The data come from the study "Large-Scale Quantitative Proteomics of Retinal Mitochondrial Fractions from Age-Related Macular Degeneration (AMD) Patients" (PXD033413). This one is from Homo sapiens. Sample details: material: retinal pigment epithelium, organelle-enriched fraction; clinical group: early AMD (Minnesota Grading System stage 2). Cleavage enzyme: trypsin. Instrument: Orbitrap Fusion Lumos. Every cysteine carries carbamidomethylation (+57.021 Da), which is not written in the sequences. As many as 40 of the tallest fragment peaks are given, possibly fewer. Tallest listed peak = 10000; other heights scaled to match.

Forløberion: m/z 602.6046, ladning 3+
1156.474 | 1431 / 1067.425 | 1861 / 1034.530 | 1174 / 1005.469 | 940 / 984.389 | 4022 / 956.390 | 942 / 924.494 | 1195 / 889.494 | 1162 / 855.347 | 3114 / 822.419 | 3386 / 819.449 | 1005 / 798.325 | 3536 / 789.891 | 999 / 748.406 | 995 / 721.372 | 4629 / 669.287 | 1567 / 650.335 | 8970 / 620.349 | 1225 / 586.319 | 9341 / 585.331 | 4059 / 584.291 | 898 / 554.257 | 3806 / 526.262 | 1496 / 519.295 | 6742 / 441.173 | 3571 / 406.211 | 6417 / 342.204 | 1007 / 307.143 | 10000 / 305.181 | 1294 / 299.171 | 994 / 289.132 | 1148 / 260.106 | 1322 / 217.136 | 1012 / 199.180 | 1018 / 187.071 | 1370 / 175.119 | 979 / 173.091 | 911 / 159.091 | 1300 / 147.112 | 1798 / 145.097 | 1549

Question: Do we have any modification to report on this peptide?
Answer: Modified: yes (deamidation on N6).

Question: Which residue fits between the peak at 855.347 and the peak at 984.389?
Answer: The residue matching the gap of 129.042 is glutamate (E), residue mass 129.043.

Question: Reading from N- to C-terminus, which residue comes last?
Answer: That is lysine (K).

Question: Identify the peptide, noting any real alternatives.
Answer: SSEHIN[Deamidated]EGETAMLVCK
Match confidence: 99%

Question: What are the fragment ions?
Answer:
y2 307.14
y5 650.34
y4 519.30
y3 406.21
y6 721.37
b9 984.39
b5 554.26
b4 441.17
b7 798.33
y7 822.42
b8 855.35
b10-H2O 1067.43
y1 147.11
b6 669.29
internal TA-CO 145.10
a5 526.26
b11 1156.47
internal EG 187.07
internal VC 260.11
y2-H2O 289.13
a9 956.39
internal TA 173.09

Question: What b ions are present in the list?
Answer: b4, b5, b6, b7, b8, b9 and b11.

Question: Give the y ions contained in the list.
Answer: y1, y2, y3, y4, y5, y6 and y7.

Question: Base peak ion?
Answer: Peak at m/z 307.143, assigned y2: the last 2 residues (CK), charge 1+.